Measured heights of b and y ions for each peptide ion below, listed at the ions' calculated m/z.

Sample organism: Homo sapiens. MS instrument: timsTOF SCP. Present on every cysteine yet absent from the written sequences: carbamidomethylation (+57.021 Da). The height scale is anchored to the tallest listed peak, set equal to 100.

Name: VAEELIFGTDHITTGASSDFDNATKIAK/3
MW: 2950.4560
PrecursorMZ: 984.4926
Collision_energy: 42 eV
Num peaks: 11
300.155 100 b3
429.198 83 b4
459.329 61 y4
542.282 97 b5
560.377 83 y5
655.366 29 b6
745.457 49 y7
763.378 53 y15²⁺
802.435 71 b7
813.902 83 y16²⁺
859.456 71 b8

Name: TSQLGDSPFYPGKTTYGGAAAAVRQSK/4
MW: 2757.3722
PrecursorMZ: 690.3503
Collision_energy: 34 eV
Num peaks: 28
317.146 43 b3
380.227 42 y7²⁺
415.746 63 y8²⁺
430.230 27 b4
451.264 32 y9²⁺
508.286 42 y11²⁺
518.305 52 y4
589.817 50 y12²⁺
617.373 53 y5
640.341 73 y13²⁺
688.410 20 y6
689.310 33 b7
690.865 87 y14²⁺
740.359 57 b14²⁺
759.447 65 y7
783.423 45 y16²⁺
786.363 8 b8
830.484 18 y8
831.950 100 y17²⁺
872.415 43 b16²⁺
901.521 31 y9
913.481 51 y18²⁺
933.431 11 b9
958.543 38 y10
987.016 46 y19²⁺
1035.542 45 y20²⁺
1079.058 44 y21²⁺
1178.628 19 y12

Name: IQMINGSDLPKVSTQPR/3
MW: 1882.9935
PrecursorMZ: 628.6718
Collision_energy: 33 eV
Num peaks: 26
242.150 41 b2
272.172 33 y2
344.193 29 y6²⁺
373.190 34 b3
400.230 25 y3
408.240 43 y7²⁺
456.767 98 y8²⁺
486.274 20 b4
501.278 35 y4
513.309 45 y9²⁺
588.310 42 y5
600.317 28 b5
614.338 16 y11²⁺
642.849 100 y12²⁺
687.378 32 y6
692.369 30 b13²⁺
699.870 38 y13²⁺
742.893 37 b14²⁺
744.371 43 b7
756.412 34 y14²⁺
815.473 19 y7
821.933 28 y15²⁺
885.962 37 y16²⁺
912.526 26 y8
1140.637 43 y10
1227.669 17 y11

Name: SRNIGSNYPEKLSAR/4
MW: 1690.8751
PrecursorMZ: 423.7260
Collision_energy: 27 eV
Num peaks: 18
236.137 34 b4²⁺
244.140 36 b2
246.156 32 y2
308.164 5 b6²⁺
333.188 25 y3
352.208 30 y6²⁺
358.183 100 b3
400.735 32 y7²⁺
446.272 34 y4
471.267 36 b4
482.267 24 y8²⁺
528.289 45 b5
574.367 35 y5
582.804 21 y10²⁺
615.321 20 b6
703.410 45 y6
729.364 11 b7
800.462 30 y7

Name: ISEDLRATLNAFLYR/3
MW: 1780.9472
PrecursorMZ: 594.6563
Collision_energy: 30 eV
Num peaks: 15
338.182 81 y2
443.735 73 b8²⁺
451.266 68 y3
557.299 82 b10²⁺
598.335 46 y4
666.351 55 b12²⁺
669.372 39 y5
669.388 100 y11²⁺
726.902 55 y12²⁺
783.415 47 y6
785.415 57 b7
791.423 73 y13²⁺
834.939 92 y14²⁺
997.547 41 y8
1113.590 46 b10

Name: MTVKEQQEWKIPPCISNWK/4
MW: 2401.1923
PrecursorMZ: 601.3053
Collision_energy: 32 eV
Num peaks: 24
295.154 43 b5²⁺
333.192 70 y2
404.195 44 y6²⁺
423.213 52 b7²⁺
447.235 48 y3
452.721 87 y7²⁺
460.259 69 b4
501.247 89 y8²⁺
534.267 66 y4
557.789 31 y9²⁺
589.301 65 b5
621.837 98 y10²⁺
647.351 81 y5
701.363 46 b11²⁺
717.360 37 b6
807.382 28 y6
843.427 37 y13²⁺
845.419 100 b7
904.435 51 y7
907.456 10 y14²⁺
974.461 47 b8
1001.487 45 y8
1114.571 31 y9
1160.541 19 b9

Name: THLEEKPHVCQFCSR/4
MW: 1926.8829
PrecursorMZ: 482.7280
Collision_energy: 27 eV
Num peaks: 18
239.114 100 b2
262.151 59 y2
352.198 73 b3
422.182 47 y3
429.173 20 y6²⁺
481.241 26 b4
486.749 44 b8²⁺
536.283 36 b9²⁺
547.237 37 y8²⁺
569.250 45 y4
610.283 57 b5
616.298 45 b10²⁺
680.327 5 b11²⁺
697.309 7 y5
738.378 25 b6
845.395 21 y13²⁺
857.339 5 y6
956.408 28 y7

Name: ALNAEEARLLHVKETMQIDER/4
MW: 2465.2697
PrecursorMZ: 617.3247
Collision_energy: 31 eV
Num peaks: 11
299.171 42 b3
304.162 57 y2
419.188 67 y3
532.273 50 y4
575.282 100 y9²⁺
660.331 28 y5
693.346 55 y11²⁺
791.372 27 y6
806.430 48 y13²⁺
892.419 33 y7
1021.462 34 y8

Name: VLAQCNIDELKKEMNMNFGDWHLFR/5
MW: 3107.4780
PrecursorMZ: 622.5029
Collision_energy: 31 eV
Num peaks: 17
284.197 41 b3
286.669 64 y4²⁺
322.187 17 y2
379.708 51 y5²⁺
435.271 100 y3
437.222 61 y6²⁺
539.267 38 y8²⁺
572.286 15 b5
572.330 51 y4
661.809 37 y10²⁺
686.329 14 b6
718.830 42 y11²⁺
758.410 34 y5
799.413 26 b7
873.437 20 y6
914.440 32 b8
930.458 34 y7

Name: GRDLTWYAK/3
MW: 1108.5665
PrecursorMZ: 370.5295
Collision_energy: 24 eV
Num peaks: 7
214.130 36 b2
218.150 100 y2
329.157 51 b3
381.213 89 y3
442.241 64 b4
543.289 90 b5
567.293 46 y4

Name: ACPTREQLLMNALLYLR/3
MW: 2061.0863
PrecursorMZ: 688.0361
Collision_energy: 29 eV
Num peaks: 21
232.075 32 b2
288.203 48 y2
431.761 31 y7²⁺
451.266 39 y3
478.735 100 b8²⁺
497.281 66 y8²⁺
535.277 44 b9²⁺
564.350 46 y4
586.277 37 b5
600.797 54 b10²⁺
610.365 35 y10²⁺
677.434 44 y5
693.337 37 b12²⁺
748.472 56 y6
843.378 25 b7
862.515 27 y7
867.490 31 y14²⁺
916.017 72 y15²⁺
956.462 30 b8
993.555 25 y8
1069.546 65 b9